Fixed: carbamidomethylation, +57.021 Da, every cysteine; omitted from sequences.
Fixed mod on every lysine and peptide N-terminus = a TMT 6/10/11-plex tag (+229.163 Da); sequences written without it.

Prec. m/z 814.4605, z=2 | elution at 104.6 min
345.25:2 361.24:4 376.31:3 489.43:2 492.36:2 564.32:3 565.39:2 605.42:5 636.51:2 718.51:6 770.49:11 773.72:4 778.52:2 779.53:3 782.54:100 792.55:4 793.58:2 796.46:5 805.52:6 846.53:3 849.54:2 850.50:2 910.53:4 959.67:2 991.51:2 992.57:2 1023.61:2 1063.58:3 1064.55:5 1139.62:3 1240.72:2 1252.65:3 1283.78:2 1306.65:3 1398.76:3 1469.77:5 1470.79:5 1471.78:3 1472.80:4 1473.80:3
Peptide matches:
#1 DFLITQM[Oxidation]TGK | fairly high
Monoisotopic mass: 1626.9057 Da; Intensity explained: 18%; Bonds covered: 5 of 9; Protein match: Large ribosomal subunit protein mL44 (MRPL44, Q9H9J2); Position in protein: 217-226; Species: Homo sapiens; Measured neutral mass: 1626.906 Da
Ions assigned: 718.51 = b4+, 805.52 = precursor-H2O++, 605.42 = b3+, 792.55 = y5-NH3+, 910.53 = y6+, 376.31 = y1+, 1252.65 = b9+, 1023.61 = y7+, 793.58 = y5-NH3+ 13C, 345.25 = b1+, 492.36 = b2+, 1283.78 = y9+

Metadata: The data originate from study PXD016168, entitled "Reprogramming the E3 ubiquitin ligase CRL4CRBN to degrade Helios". Derived from Homo sapiens. Sample conditions: run type: fraction series; strain: Jurkat; material: cells; health: T-cell acute lymphoblastic leukemia cell line; time: 4 hours; tmt channels: vehicle (DMSO) x3, ALV1 1 µM, ALV2 1 µM; fraction: 24. The proteins had been digested by trypsin. The spectra come from Orbitrap Fusion Lumos, and fragmentation was by CID. Fragment m/z values are accurate only to about 0.5.